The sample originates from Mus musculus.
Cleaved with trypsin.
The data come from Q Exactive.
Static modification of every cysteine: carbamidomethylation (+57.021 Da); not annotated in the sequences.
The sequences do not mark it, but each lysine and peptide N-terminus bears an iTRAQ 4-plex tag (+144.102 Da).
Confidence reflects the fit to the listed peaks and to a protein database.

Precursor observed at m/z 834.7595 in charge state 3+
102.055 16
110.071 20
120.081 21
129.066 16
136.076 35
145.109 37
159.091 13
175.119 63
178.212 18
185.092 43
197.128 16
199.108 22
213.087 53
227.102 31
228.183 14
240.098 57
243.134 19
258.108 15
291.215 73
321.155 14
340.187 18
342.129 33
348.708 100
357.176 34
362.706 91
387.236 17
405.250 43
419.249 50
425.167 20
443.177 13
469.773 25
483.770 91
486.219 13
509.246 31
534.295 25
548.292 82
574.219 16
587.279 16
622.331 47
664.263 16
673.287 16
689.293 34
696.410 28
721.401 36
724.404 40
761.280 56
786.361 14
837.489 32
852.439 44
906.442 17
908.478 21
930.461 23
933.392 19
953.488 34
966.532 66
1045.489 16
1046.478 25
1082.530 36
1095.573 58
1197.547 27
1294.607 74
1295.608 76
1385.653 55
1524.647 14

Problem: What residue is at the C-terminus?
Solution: That is arginine (R).

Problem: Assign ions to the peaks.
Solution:
  102.06 imm(E)
  120.08 imm(F)
  136.08 imm(Y)
  145.11 tag ion
  175.12 y1
  185.09 int. PD-CO
  213.09 int. PD
  243.13 int. IE
  321.16 y2-NH3
  340.19 int. EIP
  342.13 int. PDE
  362.71 b3++
  419.25 b4++
  443.18 int. PDET
  483.77 b5++
  509.25 y4
  548.29 b6++
  574.22 int. PDETM
  622.33 y5
  673.29 int. PDETMV
  696.41 a3
  721.40 y6
  724.40 b3
  837.49 b4
  852.44 y7
  953.49 y8
  966.53 b5
  1082.53 y9
  1095.57 b6
  1197.55 y10
  1294.61 y11
  1295.61 y11 iso1

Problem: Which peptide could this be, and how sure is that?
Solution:
#1 KCFIEEIPDETMVIGNYR, 0.99

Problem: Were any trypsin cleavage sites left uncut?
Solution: 1 found, after K1.

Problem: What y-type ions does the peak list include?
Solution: y1, y4, y5, y6, y7, y8, y9, y10 and y11.

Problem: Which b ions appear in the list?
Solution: b3, b4, b5 and b6.